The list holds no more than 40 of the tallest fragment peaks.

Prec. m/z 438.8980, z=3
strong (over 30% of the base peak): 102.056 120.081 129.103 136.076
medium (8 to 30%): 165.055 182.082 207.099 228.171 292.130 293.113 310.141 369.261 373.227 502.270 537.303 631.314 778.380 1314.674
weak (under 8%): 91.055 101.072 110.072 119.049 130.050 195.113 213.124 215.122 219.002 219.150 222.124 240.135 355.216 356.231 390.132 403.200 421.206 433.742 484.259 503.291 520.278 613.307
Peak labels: y1+ at 182.08; y2+ at 310.14; y4+ at 537.30; b3+ at 373.23; b4+ at 502.27; b5+ at 631.31; b6+ at 778.38; y2-H2O+ at 292.13; y2-NH3+ at 293.11; y3-NH3+ at 421.21; y4-NH3+ at 520.28; b3-H2O+ at 355.22; b4-H2O+ at 484.26; b5-H2O+ at 613.31; p+ at 1314.67; internal VK at 228.17; internal VKQ at 356.23; internal MEE at 390.13; Q immonium at 101.07; E immonium at 102.06; F immonium at 120.08; Y immonium at 136.08
Putative IDs:
1. KLMEEFVKQY 0.99
Modifications: none
Error: +2.4 ppm
Matched intensity: 69%
Cleavages seen: 6 of 9
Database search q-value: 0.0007
Source protein: LIM and cysteine-rich domains protein 1 (LMCD1, Q9NZU5)
Neutral mass: 1313.672 Da

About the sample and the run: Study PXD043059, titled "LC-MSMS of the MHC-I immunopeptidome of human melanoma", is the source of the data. Material from Homo sapiens was analysed. Recorded for this sample: extract: MHC class I immunoprecipitated peptides. There was no protease digestion in this experiment. Acquired on orbitrap.